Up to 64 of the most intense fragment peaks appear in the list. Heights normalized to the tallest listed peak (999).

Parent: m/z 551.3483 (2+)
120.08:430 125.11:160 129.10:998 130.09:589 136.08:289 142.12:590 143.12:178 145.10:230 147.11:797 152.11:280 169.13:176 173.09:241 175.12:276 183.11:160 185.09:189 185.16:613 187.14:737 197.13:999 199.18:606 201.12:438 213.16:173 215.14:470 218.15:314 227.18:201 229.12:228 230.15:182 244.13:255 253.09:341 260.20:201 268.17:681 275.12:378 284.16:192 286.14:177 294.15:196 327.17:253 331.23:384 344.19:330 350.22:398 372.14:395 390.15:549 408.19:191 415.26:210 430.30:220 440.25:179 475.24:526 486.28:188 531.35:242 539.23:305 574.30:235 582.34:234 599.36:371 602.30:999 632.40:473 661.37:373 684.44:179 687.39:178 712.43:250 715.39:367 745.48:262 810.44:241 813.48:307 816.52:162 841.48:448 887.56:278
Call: LTAAITTVLAK (very strong)
Mods: none
Molecular formula: C50H92N12O15
Calculated monoisotopic mass: 1100.6805 Da
Mass error: +1.4 ppm
Matched intensity: 37%
Backbone bonds with an ion: 9 of 10
Protein: Elongation factor Tu (tufB, B4F1I0)
Residues the ladder does not order: L1-T2
Annotated peaks: y1-H2O at 129.10, y1-NH3 at 130.09, y1 at 147.11, a2 at 187.14, b2-H2O at 197.13, y2-NH3 at 201.12, b2 at 215.14, y2 at 218.15, int. TAA at 244.13, b3-H2O at 268.17, y3 at 331.23, int. ITTV at 415.26, y4 at 430.30, y5 at 531.35, y6 at 632.40, y7 at 745.48, y8 at 816.52, y9 at 887.56

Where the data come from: Organisms in this study: Candida albicans and Proteus mirabilis HI4320. The sample: strain: HI4320; medium: KBM cell culture medium; treatment: none (unconditioned medium); time: 5 h. The enzyme used for digestion was trypsin. Instrument for these spectra: Q Exactive HF.